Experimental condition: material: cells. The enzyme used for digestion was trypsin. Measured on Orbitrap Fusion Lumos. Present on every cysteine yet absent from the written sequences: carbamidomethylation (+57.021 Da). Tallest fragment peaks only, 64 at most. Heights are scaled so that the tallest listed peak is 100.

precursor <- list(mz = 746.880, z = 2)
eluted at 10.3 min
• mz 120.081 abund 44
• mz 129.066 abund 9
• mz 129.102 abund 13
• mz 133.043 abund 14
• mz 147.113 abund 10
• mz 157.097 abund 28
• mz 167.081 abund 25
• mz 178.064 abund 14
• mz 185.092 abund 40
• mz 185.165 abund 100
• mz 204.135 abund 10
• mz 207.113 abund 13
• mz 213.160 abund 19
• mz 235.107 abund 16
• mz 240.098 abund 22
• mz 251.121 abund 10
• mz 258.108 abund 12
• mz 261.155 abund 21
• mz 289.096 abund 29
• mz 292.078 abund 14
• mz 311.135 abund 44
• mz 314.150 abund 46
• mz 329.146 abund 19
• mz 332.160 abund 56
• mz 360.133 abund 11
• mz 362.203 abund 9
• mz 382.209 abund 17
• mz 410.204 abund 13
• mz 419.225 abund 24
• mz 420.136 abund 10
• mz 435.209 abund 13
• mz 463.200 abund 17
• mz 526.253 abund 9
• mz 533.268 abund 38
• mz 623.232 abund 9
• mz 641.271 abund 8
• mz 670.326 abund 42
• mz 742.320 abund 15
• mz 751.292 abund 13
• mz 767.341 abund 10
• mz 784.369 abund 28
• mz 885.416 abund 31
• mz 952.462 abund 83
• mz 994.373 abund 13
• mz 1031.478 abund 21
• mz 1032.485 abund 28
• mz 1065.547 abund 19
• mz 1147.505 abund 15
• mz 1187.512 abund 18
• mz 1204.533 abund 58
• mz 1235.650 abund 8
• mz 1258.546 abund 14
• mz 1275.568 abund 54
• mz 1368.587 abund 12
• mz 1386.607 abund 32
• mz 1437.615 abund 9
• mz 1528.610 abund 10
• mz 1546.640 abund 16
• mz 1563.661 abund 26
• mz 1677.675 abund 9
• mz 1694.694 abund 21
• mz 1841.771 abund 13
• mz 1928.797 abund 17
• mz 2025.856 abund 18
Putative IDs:
  EQAVIPLTDSEYK - very strong
Mods: none
Chemical formula: C66H105N15O24
Monoisotopic mass: 1491.7457 Da
Explained intensity: 19%
Cleavages seen: 8 of 12
Precursor neutral mass: 1491.745 Da
Stretches of unproven order: E1-Q2, P6-L7, S10-Y12
Annotation:
• mz 120.081 abund 44 ?
• mz 129.066 abund 9 ?
• mz 129.102 abund 13 y1-18
• mz 133.043 abund 14 ?
• mz 147.113 abund 10 y1
• mz 157.097 abund 28 ?
• mz 167.081 abund 25 ?
• mz 178.064 abund 14 ?
• mz 185.092 abund 40 ?
• mz 185.165 abund 100 ?
• mz 204.135 abund 10 ?
• mz 207.113 abund 13 ?
• mz 213.160 abund 19 ?
• mz 235.107 abund 16 ?
• mz 240.098 abund 22 b2-18
• mz 251.121 abund 10 ?
• mz 258.108 abund 12 b2
• mz 261.155 abund 21 ?
• mz 289.096 abund 29 ?
• mz 292.078 abund 14 ?
• mz 311.135 abund 44 b3-18
• mz 314.150 abund 46 ?
• mz 329.146 abund 19 b3
• mz 332.160 abund 56 ?
• mz 360.133 abund 11 ?
• mz 362.203 abund 9 ?
• mz 382.209 abund 17 ?
• mz 410.204 abund 13 b4-18
• mz 419.225 abund 24 ?
• mz 420.136 abund 10 ?
• mz 435.209 abund 13 ?
• mz 463.200 abund 17 ?
• mz 526.253 abund 9 y4
• mz 533.268 abund 38 ?
• mz 623.232 abund 9 ?
• mz 641.271 abund 8 y5
• mz 670.326 abund 42 ?
• mz 742.320 abund 15 y6
• mz 751.292 abund 13 ?
• mz 767.341 abund 10 ?
• mz 784.369 abund 28 ?
• mz 885.416 abund 31 ?
• mz 952.462 abund 83 y8
• mz 994.373 abund 13 ?
• mz 1031.478 abund 21 ?
• mz 1032.485 abund 28 ?
• mz 1065.547 abund 19 y9
• mz 1147.505 abund 15 ?
• mz 1187.512 abund 18 ?
• mz 1204.533 abund 58 ?
• mz 1235.650 abund 8 y11
• mz 1258.546 abund 14 ?
• mz 1275.568 abund 54 ?
• mz 1368.587 abund 12 ?
• mz 1386.607 abund 32 ?
• mz 1437.615 abund 9 ?
• mz 1528.610 abund 10 ?
• mz 1546.640 abund 16 ?
• mz 1563.661 abund 26 ?
• mz 1677.675 abund 9 ?
• mz 1694.694 abund 21 ?
• mz 1841.771 abund 13 ?
• mz 1928.797 abund 17 ?
• mz 2025.856 abund 18 ?